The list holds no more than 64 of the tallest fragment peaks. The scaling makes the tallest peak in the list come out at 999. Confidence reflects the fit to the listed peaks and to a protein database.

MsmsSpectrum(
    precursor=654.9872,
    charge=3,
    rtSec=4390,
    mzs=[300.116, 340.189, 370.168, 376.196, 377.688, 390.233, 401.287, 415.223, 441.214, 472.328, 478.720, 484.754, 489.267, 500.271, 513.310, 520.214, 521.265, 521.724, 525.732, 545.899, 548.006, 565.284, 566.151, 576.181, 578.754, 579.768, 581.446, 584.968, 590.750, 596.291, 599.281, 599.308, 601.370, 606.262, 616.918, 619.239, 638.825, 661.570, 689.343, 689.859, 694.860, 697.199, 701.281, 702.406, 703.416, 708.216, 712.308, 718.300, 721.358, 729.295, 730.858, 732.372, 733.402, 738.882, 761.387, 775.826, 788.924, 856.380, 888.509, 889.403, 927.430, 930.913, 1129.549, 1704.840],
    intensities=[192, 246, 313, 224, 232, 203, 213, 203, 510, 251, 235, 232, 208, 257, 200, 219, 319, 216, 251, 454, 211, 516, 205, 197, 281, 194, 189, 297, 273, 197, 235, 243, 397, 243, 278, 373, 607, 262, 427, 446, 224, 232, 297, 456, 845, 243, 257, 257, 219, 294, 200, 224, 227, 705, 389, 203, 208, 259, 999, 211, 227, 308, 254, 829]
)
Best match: EEEVVTFNHFLEAAAEK [90%]
PTMs: none
Formula: C88H131N21O30
Theoretical neutral mass: 1961.9371 Da
Matched intensity: 18%
Bond coverage: 6 of 16
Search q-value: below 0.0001
Protein: Protein ZNF365 (ZNF365, Q70YC5)
Residues: 247-263
Protein's organism: Homo sapiens
Stretches of unproven order: E3-V4, N8-E12, A13-K17
Fragment ions: 489.267 = y5, 565.284 = y10++, 638.825 = y11++, 689.343 = y12++, 738.882 = y13++, 1129.549 = y10, 1704.840 = y15

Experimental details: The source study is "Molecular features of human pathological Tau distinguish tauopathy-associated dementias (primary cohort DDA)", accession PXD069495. The specimen is from Homo sapiens. Recorded for this sample: material: cerebral cortex; clinical group: chronic traumatic encephalopathy; extract: sarkosyl-insoluble fraction. Cleavage enzyme: trypsin. Acquisition was done on timsTOF Pro.